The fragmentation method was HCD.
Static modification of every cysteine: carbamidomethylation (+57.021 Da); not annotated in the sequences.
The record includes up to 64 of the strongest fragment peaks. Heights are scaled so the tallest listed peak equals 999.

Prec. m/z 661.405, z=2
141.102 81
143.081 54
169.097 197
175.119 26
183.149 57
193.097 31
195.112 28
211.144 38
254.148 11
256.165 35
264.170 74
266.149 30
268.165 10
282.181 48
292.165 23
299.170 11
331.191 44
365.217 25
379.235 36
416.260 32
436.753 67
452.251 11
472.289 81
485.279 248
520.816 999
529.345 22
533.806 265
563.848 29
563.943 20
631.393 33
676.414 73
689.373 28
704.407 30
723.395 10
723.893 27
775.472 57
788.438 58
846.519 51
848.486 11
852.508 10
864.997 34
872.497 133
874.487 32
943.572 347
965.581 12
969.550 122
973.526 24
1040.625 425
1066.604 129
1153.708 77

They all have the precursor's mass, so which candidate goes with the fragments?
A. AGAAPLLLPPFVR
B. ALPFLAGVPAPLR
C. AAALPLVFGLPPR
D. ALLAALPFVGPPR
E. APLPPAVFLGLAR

Option E. Matches (b and y ions) = 1 for A, 4 for B, 2 for C, 1 for D and 13 for E.

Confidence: high, 99%
Fragment annotation:
y1: 175.12
y4: 416.26
y5: 529.35
y6: 676.41
y8: 846.52
y9: 943.57
y9²⁺: 472.29
y10: 1040.63
y10²⁺: 520.82
y11: 1153.71
b2: 169.10
b3: 282.18
b4: 379.24
b3-H2O: 264.17
a2: 141.10
int. PL-CO: 183.15
int. PP: 195.11
int. PL: 211.14
int. PPA: 266.15
int. PAV: 268.17
int. PPAV: 365.22